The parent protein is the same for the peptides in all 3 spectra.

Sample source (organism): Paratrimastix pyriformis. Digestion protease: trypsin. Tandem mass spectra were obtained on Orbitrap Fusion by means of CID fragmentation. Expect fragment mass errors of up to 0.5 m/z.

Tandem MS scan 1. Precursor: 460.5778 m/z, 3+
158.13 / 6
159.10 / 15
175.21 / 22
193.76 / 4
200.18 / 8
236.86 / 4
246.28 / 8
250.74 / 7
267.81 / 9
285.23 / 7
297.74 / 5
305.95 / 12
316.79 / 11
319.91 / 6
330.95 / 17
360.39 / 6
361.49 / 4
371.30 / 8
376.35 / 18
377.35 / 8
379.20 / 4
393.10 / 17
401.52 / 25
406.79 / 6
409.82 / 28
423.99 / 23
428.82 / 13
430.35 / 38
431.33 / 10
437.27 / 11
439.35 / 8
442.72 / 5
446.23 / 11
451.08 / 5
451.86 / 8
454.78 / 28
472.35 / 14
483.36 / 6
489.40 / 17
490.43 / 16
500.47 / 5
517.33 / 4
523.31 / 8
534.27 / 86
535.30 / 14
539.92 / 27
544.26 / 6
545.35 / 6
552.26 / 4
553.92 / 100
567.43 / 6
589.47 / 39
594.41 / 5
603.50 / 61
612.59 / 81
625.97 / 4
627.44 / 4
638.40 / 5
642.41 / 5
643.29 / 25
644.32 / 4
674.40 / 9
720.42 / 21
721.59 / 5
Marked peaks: 159.10 imm. W; 175.21 y1; 267.81 y4^2; 330.95 b3^2; 423.99 b4^2; 437.27 y3; 454.78 precursor-18^3; 472.35 b5^2 or a2; 483.36 b2-17; 500.47 b2; 534.27 y4; 535.30 y4 M+1; 553.92 b6^2; 603.50 b7^2; 643.29 b3-17; 644.32 b3-17 M+1; 720.42 y5; 721.59 y5 M+1
Leading candidate: (+229.16)-RNC(+57.02)WPYVR 99%

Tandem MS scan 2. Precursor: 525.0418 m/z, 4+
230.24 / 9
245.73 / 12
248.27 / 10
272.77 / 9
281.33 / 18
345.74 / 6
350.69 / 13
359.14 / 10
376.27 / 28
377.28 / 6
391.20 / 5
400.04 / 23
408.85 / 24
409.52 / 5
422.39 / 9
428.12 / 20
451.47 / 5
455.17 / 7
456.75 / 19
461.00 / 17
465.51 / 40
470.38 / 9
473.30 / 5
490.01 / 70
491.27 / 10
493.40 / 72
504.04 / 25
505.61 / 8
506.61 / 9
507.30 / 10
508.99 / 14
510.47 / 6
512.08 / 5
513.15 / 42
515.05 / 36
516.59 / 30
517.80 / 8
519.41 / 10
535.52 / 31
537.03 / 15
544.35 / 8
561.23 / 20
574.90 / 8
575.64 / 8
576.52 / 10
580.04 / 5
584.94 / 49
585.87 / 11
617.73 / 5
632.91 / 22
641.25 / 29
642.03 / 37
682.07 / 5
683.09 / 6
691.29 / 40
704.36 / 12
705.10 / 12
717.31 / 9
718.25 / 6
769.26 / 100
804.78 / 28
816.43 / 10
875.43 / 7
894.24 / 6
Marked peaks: 245.73 y2^2; 281.33 y3^2; 345.74 y4^2; 359.14 y1-17 or b6^2; 376.27 y1; 377.28 y1 M+1; 461.00 y11^3; 465.51 b8^2; 490.01 y2; 515.05 b9^2; 535.52 y8^2; 561.23 y3; 584.94 y9^2; 641.25 y10^2; 691.29 y11^2; 704.36 b13^2; 717.31 b6; 769.26 b14^2; 804.78 b15^2; 816.43 b7; 875.43 y6
Leading candidate: (+229.16)-ASGNSAVIVGHNAEANK(+229.16) 99%

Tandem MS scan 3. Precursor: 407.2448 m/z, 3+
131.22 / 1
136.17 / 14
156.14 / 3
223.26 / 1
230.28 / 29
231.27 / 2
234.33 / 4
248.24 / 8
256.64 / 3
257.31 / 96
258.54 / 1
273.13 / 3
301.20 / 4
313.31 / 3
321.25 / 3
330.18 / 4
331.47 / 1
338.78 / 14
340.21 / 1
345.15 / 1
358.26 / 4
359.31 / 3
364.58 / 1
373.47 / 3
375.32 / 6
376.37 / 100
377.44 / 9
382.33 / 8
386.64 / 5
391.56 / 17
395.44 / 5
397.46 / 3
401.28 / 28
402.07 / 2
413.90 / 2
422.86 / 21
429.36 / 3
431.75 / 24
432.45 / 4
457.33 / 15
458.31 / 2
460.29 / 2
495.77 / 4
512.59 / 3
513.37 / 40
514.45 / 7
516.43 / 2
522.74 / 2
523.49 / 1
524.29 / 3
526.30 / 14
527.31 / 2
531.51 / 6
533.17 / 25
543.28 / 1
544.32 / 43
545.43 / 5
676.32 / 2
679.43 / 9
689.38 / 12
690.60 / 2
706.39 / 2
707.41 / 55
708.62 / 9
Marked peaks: 136.17 imm. Y; 257.31 y2^2; 301.20 b1; 338.78 y3^2; 376.37 y1; 377.44 y1 M+1; 382.33 y4^2; 401.28 precursor-18^3; 422.86 b6^2 or y5-18^2; 429.36 a3; 431.75 y5^2; 457.33 b3; 458.31 b3 M+1; 513.37 y2; 514.45 y2 M+1; 526.30 b4-18; 527.31 b4-18 M+1; 544.32 b4; 545.43 b4 M+1; 689.38 b5-18; 707.41 b5
Leading candidate: (+229.16)-AGVSYHK(+229.16) 99%

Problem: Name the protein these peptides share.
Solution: 60S ribosomal protein L8-3 (PAPYR_2809, A0ABQ8UP62).

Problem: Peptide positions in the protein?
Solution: ASGNSAVIVGHNAEANK (622-638), AGVSYHK (675-681), RNCWPYVR (686-693).

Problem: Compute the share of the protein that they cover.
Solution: They cover 32 of 748 residues (4%).